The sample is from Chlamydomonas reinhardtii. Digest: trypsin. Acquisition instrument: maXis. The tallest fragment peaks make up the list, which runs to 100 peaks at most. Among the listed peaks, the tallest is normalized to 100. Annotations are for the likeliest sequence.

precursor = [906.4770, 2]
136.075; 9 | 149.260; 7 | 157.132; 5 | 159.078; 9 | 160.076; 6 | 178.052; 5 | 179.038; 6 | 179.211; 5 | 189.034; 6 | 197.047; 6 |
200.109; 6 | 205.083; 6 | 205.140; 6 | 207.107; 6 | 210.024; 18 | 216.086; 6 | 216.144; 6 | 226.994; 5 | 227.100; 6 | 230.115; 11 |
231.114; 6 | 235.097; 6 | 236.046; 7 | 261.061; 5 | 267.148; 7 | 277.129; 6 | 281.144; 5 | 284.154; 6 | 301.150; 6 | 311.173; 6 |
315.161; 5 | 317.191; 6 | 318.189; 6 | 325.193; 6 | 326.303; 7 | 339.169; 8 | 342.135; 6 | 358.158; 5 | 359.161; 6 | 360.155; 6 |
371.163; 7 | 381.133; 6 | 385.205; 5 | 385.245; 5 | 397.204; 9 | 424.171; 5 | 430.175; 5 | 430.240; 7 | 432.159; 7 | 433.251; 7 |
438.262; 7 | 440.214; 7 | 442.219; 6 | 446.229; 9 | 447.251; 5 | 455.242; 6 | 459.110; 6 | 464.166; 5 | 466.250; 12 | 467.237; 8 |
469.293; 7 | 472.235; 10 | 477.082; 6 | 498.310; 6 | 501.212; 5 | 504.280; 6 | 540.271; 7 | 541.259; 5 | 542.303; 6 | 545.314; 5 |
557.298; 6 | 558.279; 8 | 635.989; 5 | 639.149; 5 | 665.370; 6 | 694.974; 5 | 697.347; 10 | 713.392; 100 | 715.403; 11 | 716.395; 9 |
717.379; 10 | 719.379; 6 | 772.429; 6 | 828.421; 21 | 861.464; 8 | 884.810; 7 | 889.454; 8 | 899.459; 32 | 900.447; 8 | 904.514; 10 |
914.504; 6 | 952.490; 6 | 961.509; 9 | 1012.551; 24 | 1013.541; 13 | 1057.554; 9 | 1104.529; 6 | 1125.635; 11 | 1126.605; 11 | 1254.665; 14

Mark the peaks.
  311.173 b4-H2O
  317.191 y3
  446.229 y4
  540.271 b6-H2O
  541.259 b6-NH3
  545.314 y5
  558.279 b6
  713.392 y7
  828.421 y8
  899.459 y9
  1012.551 y10
  1125.635 y11
  1254.665 y12

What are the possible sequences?
GASITQELLADPAVEAAR
Certainty: firm, 99%